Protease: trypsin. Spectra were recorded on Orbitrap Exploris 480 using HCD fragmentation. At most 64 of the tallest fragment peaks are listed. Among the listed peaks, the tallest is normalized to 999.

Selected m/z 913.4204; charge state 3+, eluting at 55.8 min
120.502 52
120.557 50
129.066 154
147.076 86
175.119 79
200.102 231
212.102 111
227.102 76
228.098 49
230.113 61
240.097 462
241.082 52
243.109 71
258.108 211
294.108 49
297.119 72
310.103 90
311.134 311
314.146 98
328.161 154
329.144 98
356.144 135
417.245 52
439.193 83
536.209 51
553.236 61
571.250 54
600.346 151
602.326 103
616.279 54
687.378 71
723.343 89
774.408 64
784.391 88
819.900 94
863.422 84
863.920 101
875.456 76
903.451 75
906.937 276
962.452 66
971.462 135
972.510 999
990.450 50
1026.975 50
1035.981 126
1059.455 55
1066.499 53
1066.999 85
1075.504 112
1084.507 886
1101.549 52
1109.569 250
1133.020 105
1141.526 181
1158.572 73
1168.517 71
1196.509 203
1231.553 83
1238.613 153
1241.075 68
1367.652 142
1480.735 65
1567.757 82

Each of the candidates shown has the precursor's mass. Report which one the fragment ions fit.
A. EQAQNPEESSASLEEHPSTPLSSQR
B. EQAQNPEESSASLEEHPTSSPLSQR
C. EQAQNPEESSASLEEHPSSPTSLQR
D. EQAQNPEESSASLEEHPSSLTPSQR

EQAQNPEESSASLEEHPTSSPLSQR, labeled B.

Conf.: 99%
Annotated peaks: 175.12: y1; 200.10: QA internal; 212.10: NP internal; 227.10: PE internal; 230.11: a2; 240.10: b2-18; 241.08: b2-17; 243.11: QN internal; 258.11: b2; 311.13: b3-18; 314.15: AQN internal; 328.16: QAQ internal; 329.14: b3; 356.14: PEE internal; 439.19: b4-18; 553.24: b5-18; 571.25: b5; 600.35: y5; 687.38: y6; 774.41: y7; 784.39: y14^2+; 819.90: y15^2+; 863.42: y16^2+; 863.92: y16^2+ M+1; 875.46: y8; 906.94: y17^2+; 962.45: y18-18^2+; 971.46: y18^2+; 972.51: y9; 1026.98: y19-18^2+; 1035.98: y19^2+; 1075.50: y20-18^2+; 1084.51: y20^2+; 1109.57: y10; 1133.02: y21-17^2+; 1141.53: y21^2+; 1238.61: y11; 1241.08: y23^2+; 1367.65: y12; 1480.74: y13; 1567.76: y14